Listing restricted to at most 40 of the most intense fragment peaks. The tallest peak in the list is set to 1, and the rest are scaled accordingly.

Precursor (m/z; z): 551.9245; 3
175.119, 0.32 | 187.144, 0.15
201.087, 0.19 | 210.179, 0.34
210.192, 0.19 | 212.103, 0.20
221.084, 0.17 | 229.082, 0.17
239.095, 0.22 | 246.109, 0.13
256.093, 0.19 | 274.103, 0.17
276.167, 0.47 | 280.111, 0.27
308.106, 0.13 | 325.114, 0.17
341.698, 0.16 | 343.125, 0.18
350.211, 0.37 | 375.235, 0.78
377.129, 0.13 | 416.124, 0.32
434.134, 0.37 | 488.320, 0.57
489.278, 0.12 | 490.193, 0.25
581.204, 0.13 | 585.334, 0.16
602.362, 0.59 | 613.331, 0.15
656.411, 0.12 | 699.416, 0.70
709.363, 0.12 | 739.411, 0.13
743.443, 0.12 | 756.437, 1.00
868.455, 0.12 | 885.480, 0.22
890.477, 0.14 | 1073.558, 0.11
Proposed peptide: (cam)-DTC(cam)FSTEGPNLVTR (0.75)
Measured neutral mass: 1652.752 Da
Peak annotations: 175.119 -> y1 +R, 276.167 -> y2 +T, 375.235 -> y3 +V, 488.320 -> y4 +L, 602.362 -> y5 +N, 699.416 -> y6 +P, 350.211 -> y6++, 756.437 -> y7 +G, 885.480 -> y8 +E, 1073.558 -> y10 +ST, 274.103 -> b2 +(cam)-DT, 434.134 -> b3 +C(cam), 581.204 -> b4 +F, 585.334 -> y5-NH3, 341.698 -> y6-NH3++, 739.411 -> y7-NH3, 868.455 -> y8-NH3, 256.093 -> b2-H2O, 416.124 -> b3-H2O, 246.109 -> a2, 212.103 -> internal PN, 280.111 -> internal C(cam)F-CO, 308.106 -> internal C(cam)F

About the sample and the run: The sample was prepared from Mus musculus. Recorded for this sample: material: cerebrospinal fluid. Protease: trypsin. The peptide ions were fragmented by HCD; the mass spectrometer was Q Exactive HF.